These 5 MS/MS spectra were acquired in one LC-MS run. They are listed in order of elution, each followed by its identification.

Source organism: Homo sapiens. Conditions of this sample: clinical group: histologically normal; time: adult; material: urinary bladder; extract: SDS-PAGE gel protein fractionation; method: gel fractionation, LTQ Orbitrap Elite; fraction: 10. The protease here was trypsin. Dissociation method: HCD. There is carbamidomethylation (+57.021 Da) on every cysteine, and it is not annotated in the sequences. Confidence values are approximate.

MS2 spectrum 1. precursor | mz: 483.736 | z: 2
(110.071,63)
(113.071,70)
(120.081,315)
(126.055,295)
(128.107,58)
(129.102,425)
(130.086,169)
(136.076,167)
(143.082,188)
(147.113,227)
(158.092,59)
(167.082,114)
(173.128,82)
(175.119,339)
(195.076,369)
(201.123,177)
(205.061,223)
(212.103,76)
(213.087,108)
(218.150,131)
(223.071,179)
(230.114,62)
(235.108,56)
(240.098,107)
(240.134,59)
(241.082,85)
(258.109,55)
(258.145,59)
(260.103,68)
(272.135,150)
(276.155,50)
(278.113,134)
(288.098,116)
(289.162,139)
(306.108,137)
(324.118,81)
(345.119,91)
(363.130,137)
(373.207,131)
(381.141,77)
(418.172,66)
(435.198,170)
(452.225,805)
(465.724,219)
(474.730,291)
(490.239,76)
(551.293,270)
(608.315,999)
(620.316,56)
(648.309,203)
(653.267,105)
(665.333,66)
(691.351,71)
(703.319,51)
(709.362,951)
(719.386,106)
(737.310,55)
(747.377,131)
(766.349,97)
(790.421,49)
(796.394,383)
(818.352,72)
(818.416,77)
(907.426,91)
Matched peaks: 136.076 [imm. Y], 143.082 [a1], 158.092 [y1-NH3], 175.119 [y1], 230.114 [a2], 240.098 [b2-H2O], 240.134 [int TGV-H2O], 241.082 [b2-NH3], 258.109 [b2], 258.145 [int TGV], 272.135 [y2-NH3], 278.113 [int YN], 289.162 [y2], 435.198 [y3-NH3], 452.225 [y3], 474.730 [parent-H2O++], 551.293 [y4], 608.315 [y5], 691.351 [y6-H2O], 709.362 [y6], 796.394 [y7]
Call: (ac)-QSTGVYNR
Probability: 99%

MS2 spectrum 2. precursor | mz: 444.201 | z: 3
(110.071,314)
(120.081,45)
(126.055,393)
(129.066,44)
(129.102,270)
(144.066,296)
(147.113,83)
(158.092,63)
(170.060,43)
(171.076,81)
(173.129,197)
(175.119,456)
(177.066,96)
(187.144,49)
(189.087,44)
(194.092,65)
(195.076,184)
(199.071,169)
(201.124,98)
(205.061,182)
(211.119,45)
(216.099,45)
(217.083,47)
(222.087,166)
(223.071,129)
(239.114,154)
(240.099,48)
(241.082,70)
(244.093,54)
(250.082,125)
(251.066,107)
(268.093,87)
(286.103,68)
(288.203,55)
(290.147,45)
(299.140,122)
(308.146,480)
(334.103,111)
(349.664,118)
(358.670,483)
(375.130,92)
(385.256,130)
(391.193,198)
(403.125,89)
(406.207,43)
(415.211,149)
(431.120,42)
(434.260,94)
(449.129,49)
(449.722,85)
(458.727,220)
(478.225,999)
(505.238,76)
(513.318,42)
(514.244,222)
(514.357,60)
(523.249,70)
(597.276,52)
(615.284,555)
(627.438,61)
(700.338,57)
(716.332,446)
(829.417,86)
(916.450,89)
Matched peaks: 110.071 [imm. H], 144.066 [a1], 158.092 [y1-NH3], 171.076 [int ST-H2O], 173.129 [int SL-CO], 175.119 [y1], 189.087 [int ST], 199.071 [int ES-H2O], 201.124 [int SL], 211.119 [int TH-CO], 216.099 [int NE-CO], 217.083 [int ES], 239.114 [int TH], 244.093 [int NE], 268.093 [b2-H2O], 286.103 [b2], 290.147 [y2], 299.140 [y5-H2O++], 308.146 [y5++], 349.664 [y6-H2O++], 358.670 [y6++], 391.193 [y3], 406.207 [y7-H2O++], 415.211 [y7++], 449.722 [y8-H2O++], 458.727 [y8++], 478.225 [y4], 514.244 [y9-H2O++], 523.249 [y9++], 597.276 [y5-H2O], 615.284 [y5], 716.332 [y6], 829.417 [y7], 916.450 [y8]
Call: (ac)-ENESLTHSTDR
Probability: 99%

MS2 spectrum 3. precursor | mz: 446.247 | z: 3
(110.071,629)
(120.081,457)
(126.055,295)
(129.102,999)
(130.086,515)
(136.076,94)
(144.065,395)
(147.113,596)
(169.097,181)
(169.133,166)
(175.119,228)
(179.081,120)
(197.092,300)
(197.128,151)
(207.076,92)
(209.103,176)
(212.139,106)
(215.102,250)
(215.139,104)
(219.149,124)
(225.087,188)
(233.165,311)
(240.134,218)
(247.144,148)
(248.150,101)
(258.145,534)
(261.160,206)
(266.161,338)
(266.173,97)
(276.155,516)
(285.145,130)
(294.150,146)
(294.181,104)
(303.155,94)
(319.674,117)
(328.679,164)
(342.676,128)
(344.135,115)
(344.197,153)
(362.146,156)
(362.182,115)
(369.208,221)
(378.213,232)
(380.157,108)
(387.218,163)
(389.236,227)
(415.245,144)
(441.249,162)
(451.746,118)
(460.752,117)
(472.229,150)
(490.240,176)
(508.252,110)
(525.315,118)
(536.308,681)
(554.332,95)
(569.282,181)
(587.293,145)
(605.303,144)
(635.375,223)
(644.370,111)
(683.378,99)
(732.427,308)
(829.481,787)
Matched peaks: 110.071 [imm. H], 120.081 [imm. F], 129.102 [y1-H2O], 130.086 [y1-NH3], 144.065 [a1], 147.113 [y1], 169.133 [int PV-CO], 197.128 [int PV], 209.103 [int AH], 215.102 [a2], 219.149 [int VF-CO], 225.087 [b2-H2O], 233.165 [int FI-CO], 247.144 [int VF], 258.145 [y2-H2O], 261.160 [int FI], 266.161 [int HK], 276.155 [y2], 294.150 [b5-H2O++], 294.181 [int PPV], 303.155 [b5++], 342.676 [b6-H2O++], 344.197 [int PVF], 362.146 [b3-H2O], 380.157 [b3], 389.236 [y3], 415.245 [y7++], 441.249 [int PPVF], 490.240 [b4-H2O], 508.252 [b4], 536.308 [y4], 554.332 [int PPVFI], 587.293 [b5-H2O], 605.303 [b5], 635.375 [y5], 683.378 [int PPVFIE], 732.427 [y6], 829.481 [y7]
Call: (ac)-EAHKPPVFIEK
Probability: 99%

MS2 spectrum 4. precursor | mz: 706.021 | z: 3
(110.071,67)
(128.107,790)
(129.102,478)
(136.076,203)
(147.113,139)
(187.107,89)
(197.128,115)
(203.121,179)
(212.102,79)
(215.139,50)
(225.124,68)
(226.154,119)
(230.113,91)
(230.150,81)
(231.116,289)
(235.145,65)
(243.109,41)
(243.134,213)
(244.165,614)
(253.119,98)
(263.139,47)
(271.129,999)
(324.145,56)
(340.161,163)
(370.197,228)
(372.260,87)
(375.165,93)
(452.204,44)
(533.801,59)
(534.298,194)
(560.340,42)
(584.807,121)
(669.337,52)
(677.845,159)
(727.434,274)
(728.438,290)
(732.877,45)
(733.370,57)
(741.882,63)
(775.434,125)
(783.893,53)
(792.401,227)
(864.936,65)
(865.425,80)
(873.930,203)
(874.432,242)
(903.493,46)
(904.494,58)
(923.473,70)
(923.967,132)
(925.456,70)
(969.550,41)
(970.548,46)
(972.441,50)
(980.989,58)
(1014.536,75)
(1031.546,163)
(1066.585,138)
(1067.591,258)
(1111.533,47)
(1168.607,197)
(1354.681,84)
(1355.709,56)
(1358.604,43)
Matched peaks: 110.071 [imm. H], 128.107 [a1], 129.102 [y1-H2O], 136.076 [imm. Y], 147.113 [y1], 212.102 [int TQ-H2O], 226.154 [y2-H2O], 230.113 [int TQ], 230.150 [int TK], 235.145 [int VY-CO], 243.134 [a2], 244.165 [y2], 253.119 [b2-H2O], 263.139 [int VY], 271.129 [b2], 324.145 [int WH], 370.197 [b3], 372.260 [y3], 452.204 [int QWH], 560.340 [y5], 584.807 [y10++], 669.337 [y11-NH3++], 677.845 [y11++], 732.877 [y12-H2O++], 733.370 [y12-NH3++], 741.882 [y12++], 775.434 [y7], 783.893 [y13-NH3++], 792.401 [y13++], 864.936 [y14-H2O++], 865.425 [y14-NH3++], 873.930 [y14++], 874.432 [y14++ iso1], 903.493 [y8], 923.473 [y15++], 923.967 [y15++ iso1], 980.989 [y16++], 1031.546 [y9], 1168.607 [y10], 1354.681 [y11]
Call: (ac)-LDVYTQWHQQSQSTKPK
Probability: 99%

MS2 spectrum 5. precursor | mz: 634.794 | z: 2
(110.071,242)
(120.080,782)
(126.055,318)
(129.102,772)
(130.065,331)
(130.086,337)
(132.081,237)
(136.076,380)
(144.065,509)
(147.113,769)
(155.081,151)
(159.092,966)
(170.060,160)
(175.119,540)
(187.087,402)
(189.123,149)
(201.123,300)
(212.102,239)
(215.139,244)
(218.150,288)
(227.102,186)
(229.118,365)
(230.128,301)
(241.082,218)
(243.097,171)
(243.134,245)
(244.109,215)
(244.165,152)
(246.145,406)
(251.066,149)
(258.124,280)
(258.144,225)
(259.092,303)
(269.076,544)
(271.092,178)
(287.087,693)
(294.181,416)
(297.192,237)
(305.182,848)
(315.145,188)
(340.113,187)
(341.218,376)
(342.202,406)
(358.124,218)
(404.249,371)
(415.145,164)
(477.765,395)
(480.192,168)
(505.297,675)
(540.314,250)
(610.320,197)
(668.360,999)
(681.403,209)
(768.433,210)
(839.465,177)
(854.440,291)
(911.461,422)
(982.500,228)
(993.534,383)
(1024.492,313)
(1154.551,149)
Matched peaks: 129.102 [y1-H2O], 130.086 [y1-NH3], 136.076 [imm. Y], 144.065 [a1], 147.113 [y1], 159.092 [imm. W], 201.123 [y2-NH3], 218.150 [y2], 244.109 [int GW], 258.144 [int VSA], 259.092 [a2], 269.076 [b2-H2O], 287.087 [b2], 305.182 [y3], 315.145 [int AGW], 340.113 [b3-H2O], 358.124 [b3], 404.249 [y4], 415.145 [b4], 505.297 [y5], 668.360 [y6], 854.440 [y7], 911.461 [y8], 982.500 [y9]
Call: (ac)-EDAGWYTVSAK
Probability: 99%